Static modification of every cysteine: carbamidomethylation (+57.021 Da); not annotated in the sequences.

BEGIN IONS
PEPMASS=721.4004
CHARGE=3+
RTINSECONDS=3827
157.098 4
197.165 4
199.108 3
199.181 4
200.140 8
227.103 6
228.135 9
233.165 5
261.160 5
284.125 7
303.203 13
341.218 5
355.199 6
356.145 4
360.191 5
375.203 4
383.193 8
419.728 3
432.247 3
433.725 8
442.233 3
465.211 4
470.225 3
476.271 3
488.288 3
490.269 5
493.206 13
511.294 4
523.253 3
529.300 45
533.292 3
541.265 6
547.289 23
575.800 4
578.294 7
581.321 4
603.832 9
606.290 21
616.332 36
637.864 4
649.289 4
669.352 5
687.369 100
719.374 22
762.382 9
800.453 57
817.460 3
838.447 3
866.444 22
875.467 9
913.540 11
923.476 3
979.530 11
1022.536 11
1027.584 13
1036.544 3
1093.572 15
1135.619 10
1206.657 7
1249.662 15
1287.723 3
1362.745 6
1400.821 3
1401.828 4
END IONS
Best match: GVPEEHILFLNLIASPEGVK (prob. 0.99)
Formula: C100H160N24O29; Mass error: +0.5 ppm; Intensity explained: 74%; Protein: uracil phosphoribosyltransferase (FUG_LOCUS343227, A0A2H3HQA5); Residues the ladder does not order: G1-V2, P3-E4, E5-I7, G18-K20
Peak identities: 687.369: y7, 800.453: y8, 529.300: y5, 616.332: y6, 719.374: internal PEEHIL, 606.290: internal PEEHI, 1249.662: b11, 303.203: y3, 493.206: internal PEEH, 1027.584: y10, 913.540: y9, 1022.536: b9, 1135.619: b10, 228.135: internal LN, 875.467: b8, 762.382: b7, 383.193: b4, 200.140: internal LN-CO, 284.125: internal PEG, 227.103: internal PE, 1362.745: b12, 355.199: a4, 669.352: y7-H2O, 341.218: internal LNL, 233.165: internal LF-CO, 261.160: internal LF, 157.098: b2, 375.203: internal FLN, 511.294: y5-H2O, 356.145: internal PEE, 1401.828: y13+i, 817.460: b15^2, 199.108: internal PE-CO, 1400.821: y13, 432.247: y4, 488.288: internal LFLN

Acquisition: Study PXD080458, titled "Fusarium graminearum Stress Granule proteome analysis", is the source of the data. The sample material stems from Fusarium graminearum. Experimental condition: extract: stress granule-enriched fraction. Peptides were generated by digestion with trypsin. Source instrument: Q Exactive.